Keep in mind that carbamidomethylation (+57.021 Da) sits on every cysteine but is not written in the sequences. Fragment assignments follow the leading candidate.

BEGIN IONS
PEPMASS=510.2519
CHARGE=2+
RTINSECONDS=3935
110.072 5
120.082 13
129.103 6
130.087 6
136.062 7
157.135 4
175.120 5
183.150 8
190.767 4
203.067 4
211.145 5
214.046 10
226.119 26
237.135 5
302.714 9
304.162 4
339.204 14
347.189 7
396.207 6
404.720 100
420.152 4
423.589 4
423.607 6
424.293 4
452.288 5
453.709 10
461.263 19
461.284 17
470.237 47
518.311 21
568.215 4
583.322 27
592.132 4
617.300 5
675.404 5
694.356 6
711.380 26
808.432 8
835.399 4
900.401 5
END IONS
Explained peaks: {"y1": 175.120, "y2": 304.162, "y4": 568.215, "y7²⁺": 453.709, "b2": 211.145, "b3": 339.204, "b4": 452.288, "y4-H3PO4": 470.237, "y5-H3PO4": 583.322, "y6-H3PO4": 711.380, "y7-H3PO4": 808.432, "y7-H3PO4²⁺": 404.720, "a2": 183.150, "a4": 424.293, "p-H3PO4²⁺": 461.263, "int PQ": 226.119}
Sequence: LPQLPS[Phospho]ER (very strong)
Modifications: phosphorylation on S6
Formula: C41H71N12O16P
Error: +4.3 ppm
Share of listed intensity explained: 65%
Cleavages seen: 6 of 7
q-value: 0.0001
Measured neutral mass: 1018.489 Da
Order not fixed by the main ion series: P5-S6

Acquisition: Sample origin: Homo sapiens. Recorded for this sample: material: brain tissue, perirhinal cortex; clinical group: Alzheimer's disease (Braak stage III-IV); extract: Fe(III)-IMAC phosphopeptide enrichment. Protein cleavage by trypsin. Instrument: Q Exactive HF (fragmentation by HCD).